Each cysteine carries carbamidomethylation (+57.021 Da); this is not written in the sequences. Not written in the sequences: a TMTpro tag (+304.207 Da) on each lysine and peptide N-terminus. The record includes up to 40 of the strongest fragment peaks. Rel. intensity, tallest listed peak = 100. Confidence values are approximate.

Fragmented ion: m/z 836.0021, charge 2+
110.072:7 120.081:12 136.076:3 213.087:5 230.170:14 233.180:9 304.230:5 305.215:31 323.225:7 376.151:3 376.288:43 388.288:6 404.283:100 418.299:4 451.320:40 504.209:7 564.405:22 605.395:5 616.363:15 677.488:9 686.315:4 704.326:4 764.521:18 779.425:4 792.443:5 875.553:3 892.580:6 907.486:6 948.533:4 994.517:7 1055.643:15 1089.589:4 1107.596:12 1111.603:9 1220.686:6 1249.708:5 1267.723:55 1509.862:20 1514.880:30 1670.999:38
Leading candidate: VPDYQSLLK (confidence 99%)
Chemical formula: C65[13C]14H129N13[15N]4O21; Calculated monoisotopic mass: 1669.9900 Da; Error: -0.2 ppm; Matched intensity: 77%; Bond coverage: 7 of 8; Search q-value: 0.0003; Species: Python bivittatus; Order taken from the database: P2-D3
Fragment assignments:
ion	m/z
imm. Y	136.08
int PD	213.09
whole tag	305.22
int PDY	376.15
a1	376.29
b1	404.28
y1	451.32
int PDYQ	504.21
y2	564.41
b3	616.36
y3	677.49
int PDYQSL	704.33
y4	764.52
b4	779.43
y5-NH3	875.55
y5	892.58
b5	907.49
b6	994.52
y6	1055.64
b7-H2O	1089.59
b7	1107.60
b8	1220.69
y8-H2O	1249.71
y8	1267.72
p	1671.00

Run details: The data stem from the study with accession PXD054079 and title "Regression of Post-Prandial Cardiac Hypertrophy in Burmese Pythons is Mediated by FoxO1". Species sampled: Python bivittatus. Experimental condition: material: heart ventricle tissue; mixed: pooled feeding timepoints (TMT multiplex). Proteolytic enzyme: trypsin. Data acquired on Q Exactive HF-X. The software merged each recognised isotope cluster into one peak at charge 1.